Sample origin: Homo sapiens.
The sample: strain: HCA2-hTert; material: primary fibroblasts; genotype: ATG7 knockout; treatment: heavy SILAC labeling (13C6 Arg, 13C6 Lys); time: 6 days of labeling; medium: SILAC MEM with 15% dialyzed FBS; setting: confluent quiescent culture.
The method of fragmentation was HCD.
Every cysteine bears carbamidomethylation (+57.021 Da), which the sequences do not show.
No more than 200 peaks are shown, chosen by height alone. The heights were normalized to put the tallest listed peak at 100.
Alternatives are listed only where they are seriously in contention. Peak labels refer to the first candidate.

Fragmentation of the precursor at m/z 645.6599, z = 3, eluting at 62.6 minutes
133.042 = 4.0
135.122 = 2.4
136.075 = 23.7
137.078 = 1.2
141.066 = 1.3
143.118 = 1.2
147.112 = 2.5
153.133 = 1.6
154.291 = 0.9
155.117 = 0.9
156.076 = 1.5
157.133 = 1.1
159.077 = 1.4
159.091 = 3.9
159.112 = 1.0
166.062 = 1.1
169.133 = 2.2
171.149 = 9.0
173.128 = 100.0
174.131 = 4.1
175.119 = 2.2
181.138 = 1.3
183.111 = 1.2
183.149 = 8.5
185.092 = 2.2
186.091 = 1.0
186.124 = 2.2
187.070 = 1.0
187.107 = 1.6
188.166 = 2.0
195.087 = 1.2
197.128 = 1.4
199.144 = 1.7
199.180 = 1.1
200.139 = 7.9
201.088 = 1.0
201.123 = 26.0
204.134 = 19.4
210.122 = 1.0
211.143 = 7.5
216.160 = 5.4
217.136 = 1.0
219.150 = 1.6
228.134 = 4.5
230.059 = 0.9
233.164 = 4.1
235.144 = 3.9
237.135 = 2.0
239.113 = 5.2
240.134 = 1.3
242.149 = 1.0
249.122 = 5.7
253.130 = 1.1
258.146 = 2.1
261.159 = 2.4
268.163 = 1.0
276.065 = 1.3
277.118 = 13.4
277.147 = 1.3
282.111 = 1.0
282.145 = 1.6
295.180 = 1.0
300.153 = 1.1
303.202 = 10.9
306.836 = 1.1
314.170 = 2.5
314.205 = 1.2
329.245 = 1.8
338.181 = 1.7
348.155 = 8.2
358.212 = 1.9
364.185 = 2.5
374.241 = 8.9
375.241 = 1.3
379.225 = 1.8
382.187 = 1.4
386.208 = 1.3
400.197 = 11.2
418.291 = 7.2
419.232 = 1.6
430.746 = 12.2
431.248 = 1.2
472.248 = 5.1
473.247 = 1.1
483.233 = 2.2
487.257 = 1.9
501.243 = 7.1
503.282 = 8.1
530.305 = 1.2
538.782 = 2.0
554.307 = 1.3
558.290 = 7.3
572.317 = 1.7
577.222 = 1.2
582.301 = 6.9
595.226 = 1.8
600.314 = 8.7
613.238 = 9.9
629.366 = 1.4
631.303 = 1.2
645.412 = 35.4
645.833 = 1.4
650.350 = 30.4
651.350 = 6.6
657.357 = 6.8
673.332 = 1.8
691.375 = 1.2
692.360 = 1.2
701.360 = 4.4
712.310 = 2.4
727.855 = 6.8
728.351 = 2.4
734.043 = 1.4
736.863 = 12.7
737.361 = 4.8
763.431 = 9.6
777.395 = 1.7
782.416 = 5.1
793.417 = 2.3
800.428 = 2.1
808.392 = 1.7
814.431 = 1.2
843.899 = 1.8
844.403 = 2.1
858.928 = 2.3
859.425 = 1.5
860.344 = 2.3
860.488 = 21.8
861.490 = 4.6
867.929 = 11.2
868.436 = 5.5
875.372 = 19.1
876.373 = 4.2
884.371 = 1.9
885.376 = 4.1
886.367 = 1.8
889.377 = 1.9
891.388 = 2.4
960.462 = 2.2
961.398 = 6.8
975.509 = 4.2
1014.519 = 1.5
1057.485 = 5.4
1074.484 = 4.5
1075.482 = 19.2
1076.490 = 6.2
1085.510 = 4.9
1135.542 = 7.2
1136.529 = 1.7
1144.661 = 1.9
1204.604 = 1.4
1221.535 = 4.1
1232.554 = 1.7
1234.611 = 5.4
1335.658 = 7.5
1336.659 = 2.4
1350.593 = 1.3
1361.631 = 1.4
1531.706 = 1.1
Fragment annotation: 147.112 = y1 +K, 204.134 = y2 +G, 303.202 = y3 +V, 374.241 = y4 +A, 503.282 = y5 +E, 650.350 = y6 +F, 763.431 = y7 +L, 860.488 = y8 +P, 430.746 = y8^2, 975.509 = y9 +D, 1135.542 = y10 +C, 1234.611 = y11 +V, 1335.658 = y12 +T, 736.863 = y13^2 +H, 867.929 = y15^2 +YV, 201.123 = b2 +SI, 364.185 = b3 +Y, 600.314 = b5 +VH, 701.360 = b6 +T, 800.428 = b7 +V, 960.462 = b8 +C, 1075.482 = b9 +D, 186.124 = y2-H2O, 187.107 = y2-NH3, 727.855 = y13-H2O^2, 777.395 = y14-H2O^2, 858.928 = y15-H2O^2, 183.111 = b2-H2O, 582.301 = b5-H2O, 782.416 = b7-H2O, 1057.485 = b9-H2O, 173.128 = a2, 572.317 = a5, 183.149 = internal-PL-CO, 201.088 = internal-EA, 211.143 = internal-PL, 228.134 = internal-AVG, 233.164 = internal-LF-CO, 237.135 = internal-VH, 239.113 = internal-HT, 249.122 = internal-FE-CO, 261.159 = internal-LF, 276.065 = internal-CD, 277.118 = internal-FE, 282.145 = internal-EAV-H2O, 300.153 = internal-EAV, 338.181 = internal-VHT, 348.155 = internal-FEA, 358.212 = internal-PLF, 400.197 = internal-YVH, 487.257 = internal-PLFE, 501.243 = internal-YVHT, 558.290 = internal-PLFEA, 657.357 = internal-PLFEAV, 133.042 = imm. C(cam), 136.075 = imm. Y, 137.078 = imm. Y 13C, 174.131 = a2 13C, 375.241 = y4 13C, 431.248 = y8^2 13C, 651.350 = y6 13C, 728.351 = y13-H2O^2 13C, 737.361 = y13^2 13C, 859.425 = y15-H2O^2 13C, 861.490 = y8 13C, 868.436 = y15^2 13C, 1076.490 = b9 13C, 1336.659 = y12 13C
Proposed sequence: SIYVHTVCDPLFEAVGK (prob. 99%)
PTMs: only the fixed ones; Share of listed intensity explained: 69%; Protein's organism: Homo sapiens; Order not fixed by the main ion series: S1-I2